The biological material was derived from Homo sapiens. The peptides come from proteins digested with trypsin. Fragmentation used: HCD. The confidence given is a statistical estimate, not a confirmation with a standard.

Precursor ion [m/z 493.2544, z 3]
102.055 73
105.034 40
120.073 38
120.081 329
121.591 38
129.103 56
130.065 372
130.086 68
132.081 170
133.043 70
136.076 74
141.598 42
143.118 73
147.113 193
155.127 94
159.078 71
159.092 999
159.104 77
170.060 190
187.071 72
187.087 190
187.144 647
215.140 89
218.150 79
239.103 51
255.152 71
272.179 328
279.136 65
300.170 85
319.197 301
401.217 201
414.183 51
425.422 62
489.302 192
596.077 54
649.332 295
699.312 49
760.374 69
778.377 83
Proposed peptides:
- TLWIWEC[Carbamidomethyl]GITAK (0.99)
Modifications: carbamidomethylation on C7 | Monoisotopic mass: 1476.7435 Da | From protein: Ribonuclease inhibitor (RNH1, P13489) | Protein positions: 260-271 | Taxon: Homo sapiens | Residues whose order the peaks leave open: T1-L2, I4-W5, G8-I9
Explained peaks: 159.092: Imm-W, 187.144: a2, 319.197: y3, 649.332: y6, 401.217: b3, 147.113: y1, 489.302: y5, 215.140: b2, 300.170: int. LW, 778.377: y7, 218.150: y2, 102.055: Imm-E, 133.043: Imm-C(cam), 130.086: y1-NH3, 129.103: y1-H2O